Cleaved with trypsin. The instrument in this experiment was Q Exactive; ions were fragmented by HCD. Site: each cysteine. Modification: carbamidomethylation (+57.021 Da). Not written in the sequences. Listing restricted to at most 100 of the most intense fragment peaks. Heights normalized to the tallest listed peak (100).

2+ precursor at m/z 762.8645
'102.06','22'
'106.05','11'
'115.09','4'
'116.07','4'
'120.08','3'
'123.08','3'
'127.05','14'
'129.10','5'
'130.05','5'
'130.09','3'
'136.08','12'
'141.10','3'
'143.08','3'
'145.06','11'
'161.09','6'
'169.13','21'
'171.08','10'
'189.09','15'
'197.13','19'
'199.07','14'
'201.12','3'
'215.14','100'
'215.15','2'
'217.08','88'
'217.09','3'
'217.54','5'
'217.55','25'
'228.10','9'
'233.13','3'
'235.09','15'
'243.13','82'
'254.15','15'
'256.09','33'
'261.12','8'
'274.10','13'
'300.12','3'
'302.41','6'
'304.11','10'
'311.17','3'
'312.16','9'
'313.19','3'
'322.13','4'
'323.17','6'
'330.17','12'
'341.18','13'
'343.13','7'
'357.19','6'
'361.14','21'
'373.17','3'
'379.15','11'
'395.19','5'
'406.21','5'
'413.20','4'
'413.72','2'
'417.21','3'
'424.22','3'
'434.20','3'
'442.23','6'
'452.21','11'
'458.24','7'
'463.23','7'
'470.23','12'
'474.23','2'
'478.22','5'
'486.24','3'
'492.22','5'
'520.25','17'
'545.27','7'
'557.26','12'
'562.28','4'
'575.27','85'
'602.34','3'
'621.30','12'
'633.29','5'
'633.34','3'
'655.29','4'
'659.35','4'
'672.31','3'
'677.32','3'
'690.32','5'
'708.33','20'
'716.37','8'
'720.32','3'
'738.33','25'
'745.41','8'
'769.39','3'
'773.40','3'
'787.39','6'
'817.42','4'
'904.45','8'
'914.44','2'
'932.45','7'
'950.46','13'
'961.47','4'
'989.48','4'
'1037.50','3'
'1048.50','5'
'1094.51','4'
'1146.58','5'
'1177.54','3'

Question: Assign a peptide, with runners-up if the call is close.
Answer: LESTGGK[GG]YPVGSES (confident)

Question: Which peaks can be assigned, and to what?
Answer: 102.06: immonium E | 106.05: y1 | 127.05: int GS-H2O | 136.08: immonium Y | 145.06: int GS | 161.09: int ST-CO | 169.13: int PV-CO | 171.08: int ST-H2O | 189.09: int ST | 197.13: int PV | 215.14: a2 | 217.08: y2-H2O | 233.13: int YP-CO | 235.09: y2 | 243.13: b2 | 254.15: int PVG | 256.09: int GSE-H2O | 261.12: int YP | 274.10: int GSE | 304.11: y3-H2O | 312.16: b3-H2O | 322.13: y3 | 330.17: b3 | 341.18: int PVGS | 357.19: int GGK[GG] | 361.14: y4-H2O | 373.17: int VGSE | 379.15: y4 | 406.21: int K[GG]Y | 413.20: b4-H2O | 417.21: int YPVG | 458.24: int TGGK[GG] | 463.23: int GK[GG]Y | 470.23: b5-H2O | 478.22: y5 | 520.25: int GGK[GG]Y | 557.26: y6-H2O | 575.27: y6 | 602.34: int K[GG]YPV | 633.29: y12-NH3^2+ | 720.32: y7-H2O | 738.33: y7 | 769.39: b7-H2O | 787.39: b7 | 932.45: b8-H2O | 950.46: b8 | 1037.50: y9 | 1094.51: y10 | 1146.58: b10 | 1177.54: y11-H2O

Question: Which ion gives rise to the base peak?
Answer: Assignment for m/z 215.14: a2, i.e. the first 2 residues (LE), charge 1+, minus CO.